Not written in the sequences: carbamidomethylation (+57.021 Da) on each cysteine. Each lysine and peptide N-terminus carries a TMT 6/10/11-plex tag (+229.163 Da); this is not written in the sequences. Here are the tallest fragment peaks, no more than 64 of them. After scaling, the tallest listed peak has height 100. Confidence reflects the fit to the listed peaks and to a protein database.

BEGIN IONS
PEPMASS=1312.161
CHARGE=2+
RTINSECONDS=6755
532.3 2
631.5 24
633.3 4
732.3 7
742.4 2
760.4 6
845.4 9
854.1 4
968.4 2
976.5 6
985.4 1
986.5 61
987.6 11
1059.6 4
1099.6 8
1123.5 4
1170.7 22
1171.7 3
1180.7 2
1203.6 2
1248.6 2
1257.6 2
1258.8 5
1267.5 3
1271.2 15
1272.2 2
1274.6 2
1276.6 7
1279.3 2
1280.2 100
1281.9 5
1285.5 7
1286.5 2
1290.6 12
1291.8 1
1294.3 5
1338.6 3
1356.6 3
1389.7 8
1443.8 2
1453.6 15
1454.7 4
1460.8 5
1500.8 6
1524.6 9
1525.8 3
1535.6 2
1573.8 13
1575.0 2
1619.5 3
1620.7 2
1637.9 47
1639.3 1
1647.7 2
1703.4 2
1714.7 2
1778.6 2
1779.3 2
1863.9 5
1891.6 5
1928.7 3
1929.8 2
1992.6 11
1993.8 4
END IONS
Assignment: NGMTVLMM[Oxidation]GSADALPEEPSAK, 98%
Chemical formula: C105[13C]8H189N25[15N]2O37S3; Explained intensity: 53%; Source protein: Ubiquitin carboxyl-terminal hydrolase 14 (Usp14, Q9JMA1); Organism: Mus musculus; Measured neutral mass: 2622.307 Da
Peak identities: y4 631.5, b4 633.3, b5 732.3, y5-H2O 742.4, y5 760.4, b6 845.4, b7 976.5, y7 986.5, y7 iso1 987.6, y8 1099.6, b8 1123.5, y9 1170.7, y9 iso1 1171.7, b10 1267.5, y10 1285.5, y10 iso1 1286.5, b11 1338.6, y11 1356.6, y12 1443.8, b12 1453.6, b12 iso1 1454.7, y13 1500.8, b13 1524.6, b13 iso1 1525.8, b14 1637.9, b16 1863.9

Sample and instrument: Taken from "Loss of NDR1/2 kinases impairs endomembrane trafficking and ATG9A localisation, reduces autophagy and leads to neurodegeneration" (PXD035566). Taxonomy: Mus musculus. Sample details: strain: C57BL/6J background; material: hippocampus; time: postnatal day 20; extract: total proteome (phospho-enrichment flow-through), high-pH reversed-phase fraction; tmt mix: 5 control and 5 Ndr1/2 double knockout hippocampi; fraction: high-pH fraction 4. Proteolytic enzyme: trypsin. Note that the data were acquired on Orbitrap Eclipse with CID fragmentation. Fragment m/z values are accurate only to about 0.5.